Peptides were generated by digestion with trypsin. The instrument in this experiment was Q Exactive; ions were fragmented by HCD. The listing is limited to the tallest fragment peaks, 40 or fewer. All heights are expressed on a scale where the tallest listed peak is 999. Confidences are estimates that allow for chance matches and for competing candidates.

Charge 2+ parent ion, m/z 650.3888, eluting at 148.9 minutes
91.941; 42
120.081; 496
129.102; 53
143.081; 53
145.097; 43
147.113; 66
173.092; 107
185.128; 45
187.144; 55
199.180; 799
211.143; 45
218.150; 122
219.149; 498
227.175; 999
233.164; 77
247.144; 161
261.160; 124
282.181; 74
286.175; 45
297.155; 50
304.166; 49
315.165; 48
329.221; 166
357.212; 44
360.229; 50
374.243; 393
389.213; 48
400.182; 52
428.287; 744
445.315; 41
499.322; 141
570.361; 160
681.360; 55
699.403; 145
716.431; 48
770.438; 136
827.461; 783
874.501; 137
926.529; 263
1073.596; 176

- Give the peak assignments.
  147.113 y1 +K | 218.150 y2 +A | 428.287 y4 +PL | 499.322 y5 +A | 570.361 y6 +A | 699.403 y7 +E | 770.438 y8 +A | 827.461 y9 +G | 926.529 y10 +V | 1073.596 y11 +F | 227.175 b2 +IL | 374.243 b3 +F | 129.102 y1-H2O | 199.180 a2 | 143.081 internal-AA | 185.128 internal-LA | 211.143 internal-PL | 219.149 internal-FV-CO | 233.164 internal-LF-CO | 247.144 internal-FV | 261.160 internal-LF | 282.181 internal-APL | 304.166 internal-FVG | 360.229 internal-LFV | 120.081 F immonium

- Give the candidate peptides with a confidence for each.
  ILFVGAEAAPLAK
Probability: 99%
Close rivals: none in contention